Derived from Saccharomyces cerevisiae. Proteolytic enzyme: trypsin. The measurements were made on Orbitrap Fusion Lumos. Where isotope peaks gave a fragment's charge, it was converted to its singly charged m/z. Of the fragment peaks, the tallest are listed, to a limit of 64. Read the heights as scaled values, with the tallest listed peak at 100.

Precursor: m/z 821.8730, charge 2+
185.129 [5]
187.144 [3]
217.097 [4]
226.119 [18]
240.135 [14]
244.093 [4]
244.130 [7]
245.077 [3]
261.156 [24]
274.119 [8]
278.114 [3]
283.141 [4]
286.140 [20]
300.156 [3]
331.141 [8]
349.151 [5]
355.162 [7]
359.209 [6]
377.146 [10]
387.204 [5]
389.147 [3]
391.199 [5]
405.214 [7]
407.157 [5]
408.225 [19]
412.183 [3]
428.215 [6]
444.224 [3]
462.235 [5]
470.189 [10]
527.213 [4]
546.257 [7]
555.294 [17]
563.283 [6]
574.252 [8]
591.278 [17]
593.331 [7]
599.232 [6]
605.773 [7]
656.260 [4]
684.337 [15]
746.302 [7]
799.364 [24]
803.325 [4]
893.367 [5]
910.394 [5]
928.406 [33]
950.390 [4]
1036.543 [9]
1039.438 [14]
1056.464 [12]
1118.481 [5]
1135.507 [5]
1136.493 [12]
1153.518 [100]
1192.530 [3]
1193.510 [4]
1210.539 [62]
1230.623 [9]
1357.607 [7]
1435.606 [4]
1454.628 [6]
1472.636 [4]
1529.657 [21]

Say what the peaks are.
261.156: y2 | 408.225: y3 | 555.294: y4 | 684.337: y5 | 799.364: y6 | 928.406: y7 | 1056.464: y8 | 1153.518: y9 | 1210.539: y10 | 605.773: y10 2+ | 1357.607: y11 | 1472.636: y12 | 1529.657: y13 | 286.140: b3 | 244.130: y2-NH3 | 391.199: y3-NH3 | 910.394: y7-H2O | 1039.438: y8-NH3 | 1135.507: y9-H2O | 1136.493: y9-NH3 | 1192.530: y10-H2O | 1193.510: y10-NH3 | 1454.628: y12-H2O | 226.119: internal PQ | 245.077: internal ED | 283.141: internal GPQ | 355.162: internal PQE | 377.146: internal GS[Formyl]FG | 412.183: internal GPQE | 470.189: internal PQED | 599.232: internal PQEDE | 746.302: internal PQEDEF

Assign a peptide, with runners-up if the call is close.
IGS[Formyl]FGPQEDEFFNK
Confidence in the match: 85%
Other possibilities: anything else (15%)

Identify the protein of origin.
Acetyl-CoA carboxylase (ACC1, Q00955), residues 1593 to 1606.

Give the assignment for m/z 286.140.
The ion at m/z 286.140 is b3, corresponding to the first 3 residues (IGS), charge 1+.

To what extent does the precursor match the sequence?
Taking 821.8728 as the calculated m/z, the error equals +0.2 ppm.